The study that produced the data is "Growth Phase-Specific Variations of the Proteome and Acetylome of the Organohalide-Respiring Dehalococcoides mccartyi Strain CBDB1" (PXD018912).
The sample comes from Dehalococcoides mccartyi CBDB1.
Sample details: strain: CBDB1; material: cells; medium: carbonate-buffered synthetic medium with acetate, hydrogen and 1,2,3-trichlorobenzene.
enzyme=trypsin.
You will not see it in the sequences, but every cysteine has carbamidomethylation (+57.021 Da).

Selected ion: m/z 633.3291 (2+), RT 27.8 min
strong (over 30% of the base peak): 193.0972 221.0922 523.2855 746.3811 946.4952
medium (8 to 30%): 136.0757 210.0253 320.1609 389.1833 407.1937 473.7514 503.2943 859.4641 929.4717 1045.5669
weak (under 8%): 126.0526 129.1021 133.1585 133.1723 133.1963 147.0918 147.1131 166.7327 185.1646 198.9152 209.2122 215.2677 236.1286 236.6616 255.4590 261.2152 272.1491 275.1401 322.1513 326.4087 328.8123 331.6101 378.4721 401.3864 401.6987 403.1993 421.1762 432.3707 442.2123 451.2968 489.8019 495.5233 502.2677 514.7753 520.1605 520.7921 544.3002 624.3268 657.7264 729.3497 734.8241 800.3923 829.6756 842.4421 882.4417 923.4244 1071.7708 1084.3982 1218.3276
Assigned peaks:
147.11: y_1
503.29: y_4
746.38: y_6
859.46: y_7
946.50: y_8
473.75: y_8^2+
1045.57: y_9
523.29: y_9^2+
221.09: b_2
320.16: b_3
407.19: b_4
129.10: y_1-H2O
729.35: y_6-NH3
842.44: y_7-NH3
929.47: y_8-NH3
514.78: y_9-NH3^2+
389.18: b_4-H2O
502.27: b_5-H2O
193.10: a_2
624.33: parent-H2O^2+
136.08: immonium Y
Proposed peptides:
1. GYVSINENNKK, probability 99%
PTMs: none; Calculated monoisotopic mass: 1264.6412 Da; Precursor error: +2.0 ppm; Share of listed intensity explained: 70%; Backbone bonds with an ion: 6 of 10; Protein match: Reductive dehalogenase (CVH13_01062, A0A2J1DWK1); Location: 194-204